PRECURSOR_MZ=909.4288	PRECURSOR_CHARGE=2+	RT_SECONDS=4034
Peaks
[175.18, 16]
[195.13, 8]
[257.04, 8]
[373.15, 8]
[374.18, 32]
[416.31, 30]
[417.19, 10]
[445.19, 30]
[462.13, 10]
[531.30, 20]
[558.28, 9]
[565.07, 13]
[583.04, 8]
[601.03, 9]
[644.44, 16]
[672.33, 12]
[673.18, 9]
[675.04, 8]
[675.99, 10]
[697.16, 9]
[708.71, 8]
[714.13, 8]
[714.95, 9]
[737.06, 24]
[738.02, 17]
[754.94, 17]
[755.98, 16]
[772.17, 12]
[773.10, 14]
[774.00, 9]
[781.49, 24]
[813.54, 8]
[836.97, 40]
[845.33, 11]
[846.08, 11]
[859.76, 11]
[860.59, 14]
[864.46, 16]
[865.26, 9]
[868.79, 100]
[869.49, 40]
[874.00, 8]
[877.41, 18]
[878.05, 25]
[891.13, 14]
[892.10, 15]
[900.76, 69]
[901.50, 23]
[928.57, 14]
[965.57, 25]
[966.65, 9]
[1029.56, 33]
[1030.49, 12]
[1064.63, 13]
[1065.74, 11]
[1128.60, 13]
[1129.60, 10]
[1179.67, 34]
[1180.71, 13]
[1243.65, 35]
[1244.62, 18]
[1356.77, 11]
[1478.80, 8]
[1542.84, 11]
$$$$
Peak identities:
- 175.18: y1
- 416.31: y3
- 531.30: y4
- 644.44: y5
- 781.49: y6
- 928.57: y7
- 1029.56: y8
- 1128.60: y9
- 565.07: y9^2+
- 1243.65: y10
- 1356.77: y11
- 1542.84: y13
- 772.17: y13^2+
- 462.13: b4
- 373.15: b3-H2O
- 374.18: b3-NH3
- 445.19: b4-NH3
- 558.28: b5-NH3
- 672.33: b6-H2O
- 900.76: precursor-H2O^2+
- 417.19: y3 iso1
- 1030.49: y8 iso1
- 1129.60: y9 iso1
- 1244.62: y10 iso1
Best candidate: QM[Oxidation]DAIDVTM[Oxidation]HLDQLR, 99%
Modified residues: oxidation on M2 and oxidation on M9
Elemental formula: C74H124N22O27S2
Precursor neutral mass: 1816.843 Da

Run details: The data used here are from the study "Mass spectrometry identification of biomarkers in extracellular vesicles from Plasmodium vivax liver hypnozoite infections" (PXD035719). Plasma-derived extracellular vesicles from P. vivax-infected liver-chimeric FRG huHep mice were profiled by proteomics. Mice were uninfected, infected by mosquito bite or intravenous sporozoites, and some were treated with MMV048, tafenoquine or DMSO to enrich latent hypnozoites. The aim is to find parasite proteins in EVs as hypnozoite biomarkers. Recorded for this sample: material: plasma extracellular vesicles. Proteolysis was carried out with trypsin. Spectra were recorded on Orbitrap Fusion Lumos using HCD fragmentation. Fragment masses are of low resolution, good to about 0.5 m/z.